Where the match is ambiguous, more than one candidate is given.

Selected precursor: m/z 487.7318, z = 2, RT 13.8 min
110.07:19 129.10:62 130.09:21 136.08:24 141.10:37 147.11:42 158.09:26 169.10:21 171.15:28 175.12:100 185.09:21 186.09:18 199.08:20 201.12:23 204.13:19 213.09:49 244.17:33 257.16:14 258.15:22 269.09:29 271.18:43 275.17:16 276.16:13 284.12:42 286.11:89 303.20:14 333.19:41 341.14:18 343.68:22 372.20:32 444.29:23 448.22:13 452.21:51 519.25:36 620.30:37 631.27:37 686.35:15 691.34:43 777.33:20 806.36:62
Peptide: APDATADTGR
ID confidence: 99%
Mods: none | Chemical formula: C38H63N13O17 | Theoretical neutral mass: 973.4465 Da | Mass error: +2.6 ppm | Intensity explained: 39% | From protein: Alpha-mannosidase 2C1 (MAN2C1, Q9NTJ4) | Residues: 892-901 | Protein's organism: Homo sapiens | Observed mass: 973.449 Da | Order not shown by the fragments: T8-G9
Peak assignments:
110.07 19 ?
129.10 62 ?
130.09 21 ?
136.08 24 ?
141.10 37 a2
147.11 42 ?
158.09 26 y1-NH3
169.10 21 b2
171.15 28 ?
175.12 100 y1
185.09 21 ?
186.09 18 ?
199.08 20 ?
201.12 23 ?
204.13 19 ?
213.09 49 ?
244.17 33 ?
257.16 14 ?
258.15 22 ?
269.09 29 ?
271.18 43 ?
275.17 16 ?
276.16 13 ?
284.12 42 b3
286.11 89 ?
303.20 14 ?
333.19 41 y3
341.14 18 ?
343.68 22 ?
372.20 32 ?
444.29 23 ?
448.22 13 y4
452.21 51 y9^2
519.25 36 y5
620.30 37 y6
631.27 37 ?
686.35 15 ?
691.34 43 y7
777.33 20 ?
806.36 62 y8

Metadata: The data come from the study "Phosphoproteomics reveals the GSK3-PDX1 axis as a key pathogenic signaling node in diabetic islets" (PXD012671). Species in the dataset: Homo sapiens and Mus musculus. The sample: material: pancreatic islets. The digest was prepared with trypsin. Acquired on Q Exactive with HCD.